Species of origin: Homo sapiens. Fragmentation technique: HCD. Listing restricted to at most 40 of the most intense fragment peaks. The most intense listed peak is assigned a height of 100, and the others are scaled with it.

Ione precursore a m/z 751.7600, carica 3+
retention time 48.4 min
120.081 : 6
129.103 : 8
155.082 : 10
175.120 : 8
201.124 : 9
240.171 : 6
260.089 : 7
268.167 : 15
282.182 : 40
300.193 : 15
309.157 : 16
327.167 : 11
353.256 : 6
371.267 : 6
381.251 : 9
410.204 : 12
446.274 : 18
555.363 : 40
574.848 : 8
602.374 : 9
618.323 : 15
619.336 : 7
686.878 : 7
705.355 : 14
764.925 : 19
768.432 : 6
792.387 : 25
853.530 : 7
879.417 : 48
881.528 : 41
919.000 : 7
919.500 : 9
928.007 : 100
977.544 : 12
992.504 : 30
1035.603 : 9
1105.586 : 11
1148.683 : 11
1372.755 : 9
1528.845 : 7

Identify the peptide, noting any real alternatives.
1) RISVVPTQPGLLLSSSGDGTLR, probability 99%

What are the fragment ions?
y(1)+ (175.120) | y(4)+ (446.274) | y(6)+ (618.323) | y(7)+ (705.355) | y(8)+ (792.387) | y(9)+ (879.417) | y(10)+ (992.504) | y(11)+ (1105.586) | y(14)+ (1372.755) | y(14)++ (686.878) | b(5)+ (555.363) | b(8)+ (881.528) | b(10)+ (1035.603) | b(11)+ (1148.683) | b(11)++ (574.848) | a(8)+ (853.530) | int(PG) (155.082) | int(IS) (201.124) | int(SGD) (260.089) | int(PGL) (268.167) | int(ISV-H2O) (282.182) | int(ISV) (300.193) | int(PTQ-H2O) (309.157) | int(PTQ) (327.167) | int(PGLL) (381.251)

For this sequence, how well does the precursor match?
The theoretical value, m/z 751.7569, yields a relative error of +4.1 ppm.

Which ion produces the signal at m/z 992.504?
Ion y(10)+ is the peak at m/z 992.504: the last 10 residues (LSSSGDGTLR), charge 1+.